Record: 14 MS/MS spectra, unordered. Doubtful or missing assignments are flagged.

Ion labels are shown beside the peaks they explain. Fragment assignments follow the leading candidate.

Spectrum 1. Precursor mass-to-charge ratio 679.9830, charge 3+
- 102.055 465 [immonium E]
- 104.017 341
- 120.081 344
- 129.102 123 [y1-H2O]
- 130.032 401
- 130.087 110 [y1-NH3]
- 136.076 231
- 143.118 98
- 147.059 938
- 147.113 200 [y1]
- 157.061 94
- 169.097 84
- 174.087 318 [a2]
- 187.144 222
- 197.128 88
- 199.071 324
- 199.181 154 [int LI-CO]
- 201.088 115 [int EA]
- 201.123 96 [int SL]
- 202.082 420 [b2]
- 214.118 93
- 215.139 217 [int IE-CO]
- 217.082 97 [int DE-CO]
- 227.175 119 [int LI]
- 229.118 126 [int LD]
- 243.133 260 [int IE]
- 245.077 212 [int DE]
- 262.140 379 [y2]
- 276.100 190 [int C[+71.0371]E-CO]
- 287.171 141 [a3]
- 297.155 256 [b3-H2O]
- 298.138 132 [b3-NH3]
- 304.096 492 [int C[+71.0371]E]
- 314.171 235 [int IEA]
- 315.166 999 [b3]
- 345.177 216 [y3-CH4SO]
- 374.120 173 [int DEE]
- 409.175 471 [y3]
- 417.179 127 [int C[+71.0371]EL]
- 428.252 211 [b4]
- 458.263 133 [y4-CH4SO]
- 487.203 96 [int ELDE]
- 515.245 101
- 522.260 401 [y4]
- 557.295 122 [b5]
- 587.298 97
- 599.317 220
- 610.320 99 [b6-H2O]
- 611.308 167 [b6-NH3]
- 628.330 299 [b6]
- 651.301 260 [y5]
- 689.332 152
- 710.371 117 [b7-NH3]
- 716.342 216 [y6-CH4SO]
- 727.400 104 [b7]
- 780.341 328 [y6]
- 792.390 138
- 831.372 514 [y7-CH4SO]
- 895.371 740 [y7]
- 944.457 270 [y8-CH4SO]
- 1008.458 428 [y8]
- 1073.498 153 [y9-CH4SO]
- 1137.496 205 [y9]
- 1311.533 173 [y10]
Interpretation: NSLIEAVC[+71.0371]ELDEELM[+15.9949]DK
How sure: 90%
Protein's organism: Bacillus subtilis

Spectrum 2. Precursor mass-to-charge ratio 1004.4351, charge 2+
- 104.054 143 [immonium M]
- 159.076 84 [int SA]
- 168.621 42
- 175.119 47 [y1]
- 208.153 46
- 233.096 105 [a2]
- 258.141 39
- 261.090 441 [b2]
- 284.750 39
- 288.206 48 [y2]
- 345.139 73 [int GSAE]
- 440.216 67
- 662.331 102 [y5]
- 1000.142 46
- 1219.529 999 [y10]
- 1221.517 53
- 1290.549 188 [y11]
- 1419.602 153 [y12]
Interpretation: MEIGSAEAPEESDNMEIR
How sure: 90%
Modified residues: none
Protein's organism: Bacillus subtilis

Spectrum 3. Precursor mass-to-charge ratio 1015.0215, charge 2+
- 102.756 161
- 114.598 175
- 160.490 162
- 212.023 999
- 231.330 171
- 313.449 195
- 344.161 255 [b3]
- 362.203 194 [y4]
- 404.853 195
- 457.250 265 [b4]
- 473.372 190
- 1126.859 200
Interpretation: M[+15.9949]PVLIAEDPLDC[+71.0371]VAIGTGK
How sure: 60%
Not ruled out: another sequence or form [40%]

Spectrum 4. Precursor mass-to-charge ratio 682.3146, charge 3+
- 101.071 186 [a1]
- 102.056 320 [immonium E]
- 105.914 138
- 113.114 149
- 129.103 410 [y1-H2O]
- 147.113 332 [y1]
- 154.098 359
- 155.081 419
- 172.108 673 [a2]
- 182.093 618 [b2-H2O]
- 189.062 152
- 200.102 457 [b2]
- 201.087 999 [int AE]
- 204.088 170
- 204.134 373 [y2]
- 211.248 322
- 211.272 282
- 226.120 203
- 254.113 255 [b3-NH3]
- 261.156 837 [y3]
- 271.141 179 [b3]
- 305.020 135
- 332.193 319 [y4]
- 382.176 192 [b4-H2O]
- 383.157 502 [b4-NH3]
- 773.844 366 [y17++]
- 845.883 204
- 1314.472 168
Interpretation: QAAEVC[+71.0371]GGGGGGRPDMAQAGGK
How sure: 90%
Protein's organism: Bacillus subtilis

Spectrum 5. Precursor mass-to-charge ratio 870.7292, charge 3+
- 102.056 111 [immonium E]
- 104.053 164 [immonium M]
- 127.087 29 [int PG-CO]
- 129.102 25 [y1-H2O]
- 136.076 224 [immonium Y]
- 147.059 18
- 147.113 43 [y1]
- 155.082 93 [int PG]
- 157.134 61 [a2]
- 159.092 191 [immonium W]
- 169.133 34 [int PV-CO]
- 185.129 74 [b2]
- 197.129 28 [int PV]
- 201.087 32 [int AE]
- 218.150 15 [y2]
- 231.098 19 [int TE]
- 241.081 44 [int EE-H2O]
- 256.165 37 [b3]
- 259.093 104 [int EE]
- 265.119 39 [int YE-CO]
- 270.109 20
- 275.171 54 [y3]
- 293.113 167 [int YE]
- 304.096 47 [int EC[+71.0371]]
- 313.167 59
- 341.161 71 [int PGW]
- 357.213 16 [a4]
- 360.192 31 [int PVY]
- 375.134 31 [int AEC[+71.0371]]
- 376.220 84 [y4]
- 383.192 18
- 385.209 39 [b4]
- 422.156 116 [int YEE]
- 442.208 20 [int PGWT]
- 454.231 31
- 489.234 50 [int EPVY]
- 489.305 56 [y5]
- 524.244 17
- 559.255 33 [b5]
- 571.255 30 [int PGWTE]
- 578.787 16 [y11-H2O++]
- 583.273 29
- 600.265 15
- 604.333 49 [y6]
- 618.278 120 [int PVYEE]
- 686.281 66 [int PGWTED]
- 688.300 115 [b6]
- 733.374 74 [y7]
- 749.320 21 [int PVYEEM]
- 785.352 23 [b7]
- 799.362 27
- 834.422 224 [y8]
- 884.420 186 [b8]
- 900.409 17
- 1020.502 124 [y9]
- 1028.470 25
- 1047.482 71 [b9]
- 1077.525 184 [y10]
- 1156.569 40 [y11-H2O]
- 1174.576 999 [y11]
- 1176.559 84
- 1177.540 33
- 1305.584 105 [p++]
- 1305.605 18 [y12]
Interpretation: ALAEC[+71.0371]EPVYEEMPGWTEDITGAK
How sure: 90%
Protein's organism: Bacillus subtilis

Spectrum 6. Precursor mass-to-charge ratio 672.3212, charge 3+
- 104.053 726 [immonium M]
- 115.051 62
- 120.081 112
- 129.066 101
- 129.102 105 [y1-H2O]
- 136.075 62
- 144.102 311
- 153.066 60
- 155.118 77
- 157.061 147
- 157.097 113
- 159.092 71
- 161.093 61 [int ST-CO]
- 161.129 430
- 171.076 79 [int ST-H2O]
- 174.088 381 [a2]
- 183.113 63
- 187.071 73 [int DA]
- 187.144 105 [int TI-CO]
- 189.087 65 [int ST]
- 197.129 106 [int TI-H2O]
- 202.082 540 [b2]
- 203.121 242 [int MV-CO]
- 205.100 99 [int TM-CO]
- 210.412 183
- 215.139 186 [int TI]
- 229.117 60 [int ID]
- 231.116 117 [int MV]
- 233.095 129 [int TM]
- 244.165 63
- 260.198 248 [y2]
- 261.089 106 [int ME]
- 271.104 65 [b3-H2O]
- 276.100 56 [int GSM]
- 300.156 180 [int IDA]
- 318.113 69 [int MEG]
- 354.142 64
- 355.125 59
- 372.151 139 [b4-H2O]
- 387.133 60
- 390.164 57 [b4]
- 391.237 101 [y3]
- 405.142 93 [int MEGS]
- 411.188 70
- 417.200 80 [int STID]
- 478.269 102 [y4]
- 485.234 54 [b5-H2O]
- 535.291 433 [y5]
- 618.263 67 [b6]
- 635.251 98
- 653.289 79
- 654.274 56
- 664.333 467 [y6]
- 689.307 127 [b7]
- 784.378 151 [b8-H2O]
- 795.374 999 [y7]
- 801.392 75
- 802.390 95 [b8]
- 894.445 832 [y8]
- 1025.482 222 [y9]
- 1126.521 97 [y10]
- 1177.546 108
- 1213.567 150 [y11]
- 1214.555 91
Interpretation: NSSTIDALSTMVMEGSMIK
How sure: 99%
Modified residues: none
Protein's organism: Bacillus subtilis

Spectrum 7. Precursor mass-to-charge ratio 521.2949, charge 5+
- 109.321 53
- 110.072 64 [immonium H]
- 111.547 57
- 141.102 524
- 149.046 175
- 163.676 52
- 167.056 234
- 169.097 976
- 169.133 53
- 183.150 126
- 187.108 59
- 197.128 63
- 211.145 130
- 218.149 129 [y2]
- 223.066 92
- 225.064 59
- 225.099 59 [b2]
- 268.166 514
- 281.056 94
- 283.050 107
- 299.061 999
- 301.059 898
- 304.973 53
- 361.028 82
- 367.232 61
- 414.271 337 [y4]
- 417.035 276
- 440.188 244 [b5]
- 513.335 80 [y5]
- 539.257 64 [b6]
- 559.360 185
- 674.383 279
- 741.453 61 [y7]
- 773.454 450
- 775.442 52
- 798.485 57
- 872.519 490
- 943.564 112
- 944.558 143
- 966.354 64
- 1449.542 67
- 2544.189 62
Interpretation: HSTGGVGDTTTLVLAPLVAALDVPVAK
How sure: 90%
Modified residues: none
Protein's organism: Bacillus subtilis

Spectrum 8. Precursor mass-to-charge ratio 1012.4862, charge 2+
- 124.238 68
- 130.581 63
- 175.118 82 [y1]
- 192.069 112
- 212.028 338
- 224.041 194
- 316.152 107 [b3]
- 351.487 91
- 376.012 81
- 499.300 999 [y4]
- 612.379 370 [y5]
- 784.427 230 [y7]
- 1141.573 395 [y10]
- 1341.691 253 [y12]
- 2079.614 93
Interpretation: LSDM[Oxidation]GYTVEDLGDIPINR
How sure: 90%
Modified residues: oxidation on M4
Protein's organism: Bacillus subtilis

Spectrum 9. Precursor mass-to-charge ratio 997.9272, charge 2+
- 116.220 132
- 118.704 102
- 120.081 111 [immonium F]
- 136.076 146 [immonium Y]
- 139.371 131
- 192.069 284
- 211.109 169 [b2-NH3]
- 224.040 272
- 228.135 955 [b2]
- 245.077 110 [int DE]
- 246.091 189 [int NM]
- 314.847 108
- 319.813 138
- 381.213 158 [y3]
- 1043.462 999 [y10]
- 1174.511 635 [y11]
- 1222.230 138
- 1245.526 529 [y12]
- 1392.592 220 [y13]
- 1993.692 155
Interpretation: LNMDEFAMGSSTENSAYK
How sure: 90%
Modified residues: none
Protein's organism: Bacillus subtilis

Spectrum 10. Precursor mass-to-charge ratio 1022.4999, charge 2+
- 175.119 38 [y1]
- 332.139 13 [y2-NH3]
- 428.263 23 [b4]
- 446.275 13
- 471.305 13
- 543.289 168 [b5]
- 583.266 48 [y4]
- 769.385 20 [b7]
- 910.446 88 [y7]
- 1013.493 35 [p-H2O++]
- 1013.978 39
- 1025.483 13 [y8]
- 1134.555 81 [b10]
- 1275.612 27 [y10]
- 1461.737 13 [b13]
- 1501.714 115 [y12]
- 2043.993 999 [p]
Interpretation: LTGRDPEHIDVVEAYC[+71.0371]R
How sure: 90%
Protein's organism: Bacillus subtilis

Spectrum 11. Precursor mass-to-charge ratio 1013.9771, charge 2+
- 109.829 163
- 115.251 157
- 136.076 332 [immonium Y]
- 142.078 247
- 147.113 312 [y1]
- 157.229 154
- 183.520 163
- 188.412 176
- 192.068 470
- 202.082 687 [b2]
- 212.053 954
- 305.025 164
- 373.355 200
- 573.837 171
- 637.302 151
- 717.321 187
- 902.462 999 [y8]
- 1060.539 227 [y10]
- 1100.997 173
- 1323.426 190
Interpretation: SNYDLNLM[Oxidation]ASPGDEMLIK
How sure: 60%
Not ruled out: another sequence or form [40%]

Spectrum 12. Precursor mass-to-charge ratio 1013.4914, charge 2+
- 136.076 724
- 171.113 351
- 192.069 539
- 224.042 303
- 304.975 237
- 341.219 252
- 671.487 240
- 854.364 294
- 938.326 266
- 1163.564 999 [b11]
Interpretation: EDFASSLLSGRHAFDVM[Oxidation]K
How sure: 50%
Not ruled out: another sequence or form [50%]

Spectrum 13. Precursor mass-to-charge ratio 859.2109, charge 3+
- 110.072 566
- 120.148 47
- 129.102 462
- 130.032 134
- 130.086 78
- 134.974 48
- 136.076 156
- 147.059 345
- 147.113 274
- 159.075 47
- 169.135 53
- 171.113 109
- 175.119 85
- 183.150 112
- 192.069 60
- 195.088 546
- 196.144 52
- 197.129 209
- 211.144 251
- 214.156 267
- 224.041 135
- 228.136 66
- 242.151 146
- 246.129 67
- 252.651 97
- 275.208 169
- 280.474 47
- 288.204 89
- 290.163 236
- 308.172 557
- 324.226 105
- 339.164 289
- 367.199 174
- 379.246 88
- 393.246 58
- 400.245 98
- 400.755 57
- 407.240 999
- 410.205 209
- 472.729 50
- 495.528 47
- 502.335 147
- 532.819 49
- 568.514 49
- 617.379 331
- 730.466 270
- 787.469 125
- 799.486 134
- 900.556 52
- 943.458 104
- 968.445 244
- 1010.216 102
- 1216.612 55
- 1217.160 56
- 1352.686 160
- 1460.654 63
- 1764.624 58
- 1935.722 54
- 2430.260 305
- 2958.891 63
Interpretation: no peptide assigned

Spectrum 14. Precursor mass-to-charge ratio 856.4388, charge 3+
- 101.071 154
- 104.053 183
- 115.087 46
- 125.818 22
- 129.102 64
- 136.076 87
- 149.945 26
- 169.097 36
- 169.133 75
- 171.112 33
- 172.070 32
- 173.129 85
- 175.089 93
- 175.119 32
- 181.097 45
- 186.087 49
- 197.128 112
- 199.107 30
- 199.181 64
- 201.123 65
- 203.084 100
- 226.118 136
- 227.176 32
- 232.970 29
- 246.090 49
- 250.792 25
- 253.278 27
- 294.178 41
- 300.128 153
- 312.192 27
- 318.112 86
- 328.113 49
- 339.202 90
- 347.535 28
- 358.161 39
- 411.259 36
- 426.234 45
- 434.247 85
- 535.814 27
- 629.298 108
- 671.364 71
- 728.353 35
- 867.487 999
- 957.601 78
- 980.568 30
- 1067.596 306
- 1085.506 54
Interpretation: no confident match

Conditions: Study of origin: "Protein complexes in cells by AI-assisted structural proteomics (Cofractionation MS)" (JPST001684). Species: Bacillus subtilis subsp. subtilis str. 168. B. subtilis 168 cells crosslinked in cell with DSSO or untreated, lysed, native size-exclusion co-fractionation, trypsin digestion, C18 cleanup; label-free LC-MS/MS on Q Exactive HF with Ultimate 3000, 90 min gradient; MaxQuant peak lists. Protease for the digest: trypsin.